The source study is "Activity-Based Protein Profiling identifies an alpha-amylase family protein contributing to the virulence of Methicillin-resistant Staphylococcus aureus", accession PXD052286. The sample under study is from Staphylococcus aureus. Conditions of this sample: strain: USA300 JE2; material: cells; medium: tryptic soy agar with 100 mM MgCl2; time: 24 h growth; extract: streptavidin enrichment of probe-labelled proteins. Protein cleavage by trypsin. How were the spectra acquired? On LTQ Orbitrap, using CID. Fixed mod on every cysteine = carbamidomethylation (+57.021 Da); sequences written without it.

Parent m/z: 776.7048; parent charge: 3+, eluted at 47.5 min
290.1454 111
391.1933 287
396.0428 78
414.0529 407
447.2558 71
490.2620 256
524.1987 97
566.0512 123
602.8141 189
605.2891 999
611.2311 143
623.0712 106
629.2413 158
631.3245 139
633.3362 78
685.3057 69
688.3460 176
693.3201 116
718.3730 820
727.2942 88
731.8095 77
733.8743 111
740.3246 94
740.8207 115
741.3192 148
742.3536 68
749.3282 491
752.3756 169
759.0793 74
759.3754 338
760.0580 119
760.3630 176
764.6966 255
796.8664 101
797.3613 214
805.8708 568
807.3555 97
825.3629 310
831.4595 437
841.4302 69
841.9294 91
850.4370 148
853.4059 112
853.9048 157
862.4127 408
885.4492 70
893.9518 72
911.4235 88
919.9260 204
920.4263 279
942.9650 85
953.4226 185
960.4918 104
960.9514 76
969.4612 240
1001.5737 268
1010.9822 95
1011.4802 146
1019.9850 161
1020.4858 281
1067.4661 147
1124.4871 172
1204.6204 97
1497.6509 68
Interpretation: EPEADSPVQNGPFEILDVTDR (0.99)
Mods: none | Chemical formula: C100H154N26O38 | Theoretical neutral mass: 2327.0917 Da | Explained intensity: 45% | Backbone bonds with an ion: 13 of 20 | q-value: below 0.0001 | Observed mass: 2327.093 Da
Ions assigned: y5 = 605.2891, y6 = 718.3730, y7 = 831.4595, b8 = 825.3629, y3 = 391.1933, y4 = 490.2620, y10²⁺ = 602.8141, b9 = 953.4226, y12²⁺ = 688.3460, b11 = 1124.4871, y13²⁺ = 752.3756, b6 = 629.2413, y15²⁺ = 850.4370, b10 = 1067.4661, b6-H2O = 611.2311, y11²⁺ = 631.3245, y2 = 290.1454, y8 = 960.4918, b5-H2O = 524.1987, b8-H2O = 807.3555, y10 = 1204.6204, y15-NH3²⁺ = 841.9294, y16²⁺ = 893.9518, y15-H2O²⁺ = 841.4302, b14 = 1497.6509